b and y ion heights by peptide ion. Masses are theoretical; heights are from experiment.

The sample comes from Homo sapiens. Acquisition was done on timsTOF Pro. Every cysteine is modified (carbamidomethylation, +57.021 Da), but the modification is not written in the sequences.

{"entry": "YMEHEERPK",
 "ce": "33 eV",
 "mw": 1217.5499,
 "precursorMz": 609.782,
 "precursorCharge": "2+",
 "mass": [244.166, 400.267, 529.309, 658.352, 795.411, 924.453, 975.399],
 "intensity": [60, 15, 42, 60, 100, 12, 51],
 "assignment": ["y(2)", "y(3)", "y(4)", "y(5)", "y(6)", "y(7)", "b(7)"]}

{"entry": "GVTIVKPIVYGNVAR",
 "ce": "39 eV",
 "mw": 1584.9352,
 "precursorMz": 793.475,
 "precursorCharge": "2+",
 "mass": [258.145, 371.229, 470.297, 516.289, 679.352, 695.445, 808.529, 891.505, 988.557, 1116.652, 1328.805],
 "intensity": [63, 17, 39, 83, 34, 37, 73, 83, 100, 27, 36],
 "assignment": ["b(3)", "b(4)", "b(5)", "y(5)", "y(6)", "b(7)", "b(8)", "y(8)", "y(9)", "y(10)", "y(12)"]}

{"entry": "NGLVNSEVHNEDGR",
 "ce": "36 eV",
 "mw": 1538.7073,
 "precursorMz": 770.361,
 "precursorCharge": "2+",
 "mass": [232.140, 285.156, 347.167, 384.224, 476.210, 498.267, 585.299, 590.253, 714.342, 727.312, 813.410, 826.380, 950.469, 955.423, 1042.455, 1156.498, 1193.555, 1255.566, 1308.582],
 "intensity": [94, 100, 35, 11, 37, 13, 54, 82, 85, 71, 48, 84, 22, 42, 47, 80, 26, 58, 13],
 "assignment": ["y(2)", "b(3)", "y(3)", "b(4)", "y(4)", "b(5)", "b(6)", "y(5)", "b(7)", "y(6)", "b(8)", "y(7)", "b(9)", "y(8)", "y(9)", "y(10)", "b(11)", "y(11)", "b(12)"]}